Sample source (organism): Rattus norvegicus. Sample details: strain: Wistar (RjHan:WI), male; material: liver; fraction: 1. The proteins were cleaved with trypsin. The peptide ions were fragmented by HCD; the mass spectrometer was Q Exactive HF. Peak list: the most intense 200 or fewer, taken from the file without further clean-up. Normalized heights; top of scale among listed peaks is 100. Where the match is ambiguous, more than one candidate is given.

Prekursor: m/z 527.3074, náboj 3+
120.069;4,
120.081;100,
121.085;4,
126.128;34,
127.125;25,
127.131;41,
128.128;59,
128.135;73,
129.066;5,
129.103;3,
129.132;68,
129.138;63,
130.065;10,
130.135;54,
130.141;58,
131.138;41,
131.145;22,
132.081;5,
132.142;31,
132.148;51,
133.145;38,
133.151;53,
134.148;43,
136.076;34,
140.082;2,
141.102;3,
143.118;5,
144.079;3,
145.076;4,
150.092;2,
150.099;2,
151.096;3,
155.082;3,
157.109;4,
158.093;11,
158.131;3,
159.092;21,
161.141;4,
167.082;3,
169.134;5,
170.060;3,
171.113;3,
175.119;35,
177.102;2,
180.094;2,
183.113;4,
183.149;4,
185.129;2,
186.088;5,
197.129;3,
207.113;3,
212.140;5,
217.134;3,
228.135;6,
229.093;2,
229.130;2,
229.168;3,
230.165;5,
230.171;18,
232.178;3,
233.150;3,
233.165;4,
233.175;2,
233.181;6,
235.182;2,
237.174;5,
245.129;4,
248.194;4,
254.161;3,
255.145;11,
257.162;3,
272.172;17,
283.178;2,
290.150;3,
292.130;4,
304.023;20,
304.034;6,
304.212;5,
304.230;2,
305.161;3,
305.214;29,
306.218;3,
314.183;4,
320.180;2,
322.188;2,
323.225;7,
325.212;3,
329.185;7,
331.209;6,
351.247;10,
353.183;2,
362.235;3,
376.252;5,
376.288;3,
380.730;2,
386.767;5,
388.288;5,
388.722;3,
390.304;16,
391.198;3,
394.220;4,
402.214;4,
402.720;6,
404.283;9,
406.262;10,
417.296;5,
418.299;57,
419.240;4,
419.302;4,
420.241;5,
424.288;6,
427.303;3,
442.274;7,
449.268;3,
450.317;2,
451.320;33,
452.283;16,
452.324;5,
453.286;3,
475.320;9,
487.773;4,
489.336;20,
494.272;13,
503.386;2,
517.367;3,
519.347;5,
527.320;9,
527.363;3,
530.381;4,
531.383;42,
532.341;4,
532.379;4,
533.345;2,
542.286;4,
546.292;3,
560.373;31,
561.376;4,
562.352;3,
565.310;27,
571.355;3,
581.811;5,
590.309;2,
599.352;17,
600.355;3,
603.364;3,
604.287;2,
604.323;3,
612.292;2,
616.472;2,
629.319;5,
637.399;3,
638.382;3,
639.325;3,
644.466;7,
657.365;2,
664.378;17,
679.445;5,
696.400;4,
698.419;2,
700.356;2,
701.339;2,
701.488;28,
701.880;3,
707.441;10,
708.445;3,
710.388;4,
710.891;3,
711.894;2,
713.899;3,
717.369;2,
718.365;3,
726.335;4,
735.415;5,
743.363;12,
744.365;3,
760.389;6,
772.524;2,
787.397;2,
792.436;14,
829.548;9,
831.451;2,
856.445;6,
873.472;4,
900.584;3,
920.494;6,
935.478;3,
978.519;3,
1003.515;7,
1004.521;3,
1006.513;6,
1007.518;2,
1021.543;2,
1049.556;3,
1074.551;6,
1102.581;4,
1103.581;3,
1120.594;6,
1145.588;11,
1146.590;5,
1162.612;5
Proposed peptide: (tmtpro)-LAAFLNSMRPR
Assignment confidence: very strong
Other possibilities: none in contention
Modified residues: a TMTpro tag on the N-terminus
Calculated monoisotopic mass: 1578.8989 Da
Mass error: +0.9 ppm
Matched intensity: 60%
Cleavages seen: 7 of 10
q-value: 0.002
Taxon: Rattus norvegicus
Observed mass: 1578.900 Da
Stretches of unproven order: N6-R9
Assigned peaks: y(1) at 175.119 | y(2) at 272.172 | y(6) at 760.389 | y(7) at 873.472 | y(9)²⁺ at 546.292 | y(10) at 1162.612 | y(10)²⁺ at 581.811 | b(1) at 418.299 | b(2) at 489.336 | b(3) at 560.373 | b(4) at 707.441 | y(1)-H2O at 157.109 | y(1)-NH3 at 158.093 | y(2)-H2O at 254.161 | y(2)-NH3 at 255.145 | y(4)-NH3 at 542.286 | y(5)-NH3 at 629.319 | y(6)-NH3 at 743.363 | y(7)-NH3 at 856.445 | y(8)-NH3 at 1003.515 | y(9)-NH3 at 1074.551 | y(10)-NH3 at 1145.588 | a(1) at 390.304 | a(3) at 532.379 | a(4) at 679.445 | internal-AAF at 290.150 | imm. F at 120.081 | whole tag at 305.214 | tag reporter at 126.128 | tag reporter at 127.125 | tag reporter at 127.131 | tag reporter at 128.128 | tag reporter at 128.135 | tag reporter at 129.132 | tag reporter at 129.138 | tag reporter at 130.135 | tag reporter at 130.141 | tag reporter at 131.138 | tag reporter at 131.145 | tag reporter at 132.142 | tag reporter at 132.148 | tag reporter at 133.145 | tag reporter at 133.151 | tag reporter at 134.148 | imm. F 13C at 121.085 | whole tag 13C at 306.218 | b(1) 13C at 419.302 | b(3) 13C at 561.376 | b(4) 13C at 708.445 | y(6)-NH3 13C at 744.365 | y(8)-NH3 13C at 1004.521 | y(10)-NH3 13C at 1146.590